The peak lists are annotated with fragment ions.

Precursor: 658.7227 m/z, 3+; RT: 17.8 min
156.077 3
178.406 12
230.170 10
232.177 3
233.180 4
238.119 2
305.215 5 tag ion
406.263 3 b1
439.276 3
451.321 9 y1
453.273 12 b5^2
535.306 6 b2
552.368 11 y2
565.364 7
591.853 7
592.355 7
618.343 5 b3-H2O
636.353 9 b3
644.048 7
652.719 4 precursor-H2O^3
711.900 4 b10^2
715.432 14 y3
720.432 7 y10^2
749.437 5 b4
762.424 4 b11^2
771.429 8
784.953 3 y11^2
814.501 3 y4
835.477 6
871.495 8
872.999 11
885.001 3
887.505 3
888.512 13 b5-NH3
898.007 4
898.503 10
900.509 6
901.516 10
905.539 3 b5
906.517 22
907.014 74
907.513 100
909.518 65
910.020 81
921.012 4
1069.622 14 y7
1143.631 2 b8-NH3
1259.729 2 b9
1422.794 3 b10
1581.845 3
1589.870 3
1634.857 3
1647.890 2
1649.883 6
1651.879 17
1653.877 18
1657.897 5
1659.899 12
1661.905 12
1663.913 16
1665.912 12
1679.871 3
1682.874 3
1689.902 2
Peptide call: (+304.21)-TETIRPASVYTK(+304.21)
Reliability: 99%
Modifications: a TMTpro tag on the N-terminus and a TMTpro tag on K12
Formula: C76[13C]14H150N18[15N]4O26
Mass error: +1.0 ppm
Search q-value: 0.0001
Neutral mass: 1973.146 Da
Order taken from the database: P6-S8

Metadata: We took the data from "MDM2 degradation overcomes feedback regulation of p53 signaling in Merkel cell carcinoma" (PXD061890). The sample material stems from Homo sapiens. The peptides result from digestion with trypsin. Which instrument and fragmentation? Orbitrap Fusion Lumos and HCD.